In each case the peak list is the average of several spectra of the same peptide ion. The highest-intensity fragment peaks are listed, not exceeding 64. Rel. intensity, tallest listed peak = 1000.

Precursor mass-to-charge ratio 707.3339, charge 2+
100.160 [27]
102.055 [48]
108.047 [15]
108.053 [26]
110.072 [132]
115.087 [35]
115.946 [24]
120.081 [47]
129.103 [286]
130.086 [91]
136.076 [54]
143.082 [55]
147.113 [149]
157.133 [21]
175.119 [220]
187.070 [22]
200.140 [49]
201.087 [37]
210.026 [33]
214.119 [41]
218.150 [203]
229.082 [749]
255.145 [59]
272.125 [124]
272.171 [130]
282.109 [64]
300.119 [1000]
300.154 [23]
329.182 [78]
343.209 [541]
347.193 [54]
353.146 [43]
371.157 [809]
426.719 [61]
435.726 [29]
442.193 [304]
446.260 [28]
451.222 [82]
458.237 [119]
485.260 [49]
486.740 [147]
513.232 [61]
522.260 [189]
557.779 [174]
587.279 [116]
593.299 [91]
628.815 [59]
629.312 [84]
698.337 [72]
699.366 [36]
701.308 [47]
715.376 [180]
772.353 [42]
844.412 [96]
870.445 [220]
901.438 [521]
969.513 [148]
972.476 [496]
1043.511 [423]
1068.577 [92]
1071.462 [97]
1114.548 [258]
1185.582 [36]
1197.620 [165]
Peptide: (fo)-EAAAAAGEKEDAPR (99%)
Mods: formylation on the N-terminus; Formula: C57H92N18O24; Theoretical neutral mass: 1412.6532 Da; Intensity explained: 77%; Bond coverage: 13 of 13
Identified fragments:
* 175.119 = y1
* 272.171 = y2
* 343.209 = y3
* 458.237 = y4
* 587.279 = y5
* 715.376 = y6
* 844.412 = y7
* 901.438 = y8
* 451.222 = y8²⁺
* 972.476 = y9
* 486.740 = y9²⁺
* 1043.511 = y10
* 522.260 = y10²⁺
* 1114.548 = y11
* 557.779 = y11²⁺
* 1185.582 = y12
* 593.299 = y12²⁺
* 628.815 = y13²⁺
* 229.082 = b2
* 300.119 = b3
* 371.157 = b4
* 442.193 = b5
* 513.232 = b6
* 1071.462 = b11
* 255.145 = y2-NH3
* 282.109 = b3-H2O
* 353.146 = b4-H2O
* 201.087 = a2
* 272.125 = a3
* 698.337 = parent-H2O²⁺
* 115.087 = int. AA-CO
* 143.082 = int. AA
* 187.070 = int. GE
* 214.119 = int. AAA
* 102.055 = imm E
* 629.312 = y13²⁺ 13C

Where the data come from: Sample organism: Escherichia coli. Fragmentation by HCD.